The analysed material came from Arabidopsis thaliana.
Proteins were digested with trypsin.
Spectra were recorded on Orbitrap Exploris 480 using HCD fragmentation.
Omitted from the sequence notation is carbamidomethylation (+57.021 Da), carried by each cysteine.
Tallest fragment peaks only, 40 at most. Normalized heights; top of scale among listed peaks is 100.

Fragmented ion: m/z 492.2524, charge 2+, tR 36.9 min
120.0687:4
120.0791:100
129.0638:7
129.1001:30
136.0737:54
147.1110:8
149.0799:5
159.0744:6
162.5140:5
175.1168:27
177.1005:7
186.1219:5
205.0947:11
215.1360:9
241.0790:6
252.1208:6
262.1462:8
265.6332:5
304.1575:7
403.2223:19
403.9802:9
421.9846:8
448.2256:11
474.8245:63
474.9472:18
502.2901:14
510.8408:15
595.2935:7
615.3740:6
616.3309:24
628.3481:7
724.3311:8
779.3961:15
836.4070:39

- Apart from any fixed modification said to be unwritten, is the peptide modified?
  No, none.

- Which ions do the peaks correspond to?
  175.1168 is y1 | 304.1575 is y2 | 403.2223 is y3 | 502.2901 is y4 | 616.3309 is y5 | 779.3961 is y6 | 836.4070 is y7 | 205.0947 is b2 | 177.1005 is a2 | 120.0791 is imm(F) | 136.0737 is imm(Y)

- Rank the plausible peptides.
  FGYNVVER [99%]